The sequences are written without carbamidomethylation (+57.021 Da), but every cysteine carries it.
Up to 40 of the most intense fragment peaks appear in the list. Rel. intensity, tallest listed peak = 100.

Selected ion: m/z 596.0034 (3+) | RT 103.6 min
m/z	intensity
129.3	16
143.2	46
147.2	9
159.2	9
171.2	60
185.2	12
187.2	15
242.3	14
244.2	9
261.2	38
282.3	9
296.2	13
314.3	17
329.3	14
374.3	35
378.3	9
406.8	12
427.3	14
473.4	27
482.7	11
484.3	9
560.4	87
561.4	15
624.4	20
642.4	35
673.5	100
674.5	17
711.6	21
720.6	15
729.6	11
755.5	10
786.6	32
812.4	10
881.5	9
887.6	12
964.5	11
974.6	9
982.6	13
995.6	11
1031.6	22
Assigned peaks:
- 673.5: y(6)
- 560.4: y(5)
- 171.2: b(2)
- 143.2: a(2)
- 261.2: y(2)
- 374.3: y(3)
- 642.4: b(7)
- 786.6: y(7)
- 473.4: y(4)
- 1031.6: y(10)
- 624.4: b(7)-H2O
- 674.5: y(6) 13C
- 561.4: y(5) 13C
- 720.6: y(14)-H2O²⁺
- 242.3: b(3)
- 329.3: b(4)
- 982.6: b(11)-H2O
- 887.6: y(8)
- 406.8: b(9)²⁺
- 729.6: y(14)²⁺
- 812.4: b(9)
- 755.5: b(8)
- 244.2: y(2)-NH3
- 974.6: y(9)
- 147.2: y(1)
- 378.3: b(8)²⁺
- 881.5: b(10)-H2O
Call: VAASPSELGSTLLSVLNK (confidence 99%)
PTMs: none
Calculated mass: 1784.9884 Da
Share of listed intensity explained: 81%
Backbone bonds with an ion: 14 of 17
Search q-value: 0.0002
Precursor neutral mass: 1784.988 Da

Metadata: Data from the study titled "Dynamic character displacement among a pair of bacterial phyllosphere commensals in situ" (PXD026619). The study's record names Rhizobium sp. Leaf68 and Sphingomonas sp. Leaf257. Digestion of the proteins employed trypsin. Tandem mass spectra were obtained on Orbitrap Fusion by means of HCD fragmentation. MS2 resolution: low (0.5 m/z tolerance).